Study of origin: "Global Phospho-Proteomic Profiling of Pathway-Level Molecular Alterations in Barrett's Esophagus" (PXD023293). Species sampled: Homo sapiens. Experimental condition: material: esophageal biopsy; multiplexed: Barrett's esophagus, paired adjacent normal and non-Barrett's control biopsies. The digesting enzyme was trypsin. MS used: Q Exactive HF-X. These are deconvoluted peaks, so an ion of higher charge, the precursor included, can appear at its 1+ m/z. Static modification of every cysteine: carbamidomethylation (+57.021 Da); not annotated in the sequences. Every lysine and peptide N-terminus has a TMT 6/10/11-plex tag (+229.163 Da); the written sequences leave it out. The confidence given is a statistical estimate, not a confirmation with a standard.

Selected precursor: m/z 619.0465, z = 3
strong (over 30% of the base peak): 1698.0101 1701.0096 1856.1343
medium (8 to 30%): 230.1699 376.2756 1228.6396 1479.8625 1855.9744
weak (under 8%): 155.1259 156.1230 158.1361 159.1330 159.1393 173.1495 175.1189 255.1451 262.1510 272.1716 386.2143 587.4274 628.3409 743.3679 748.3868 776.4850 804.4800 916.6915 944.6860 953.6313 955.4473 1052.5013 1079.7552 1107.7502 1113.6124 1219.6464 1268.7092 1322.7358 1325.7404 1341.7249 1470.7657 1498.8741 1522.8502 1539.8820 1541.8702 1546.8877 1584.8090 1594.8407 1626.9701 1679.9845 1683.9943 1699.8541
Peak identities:
376.2756 y1 +K
748.3868 y4 +PCD
1268.7092 y6 +KY
587.4274 b1 +K
944.6860 b2 +K
1107.7502 b3 +Y
1479.8625 b6 +PCD
916.6915 a2
1079.7552 a3
230.1699 whole tag
Proposed sequence: KKYPCDK
Confidence: probable, 90%
PTMs: only the fixed ones; Calculated monoisotopic mass: 1854.1209 Da; Mass error: -1.7 ppm; Intensity explained: 15%; Cleavages seen: 4 of 6; Observed mass: 1854.118 Da; Residues whose order the peaks leave open: P4-D6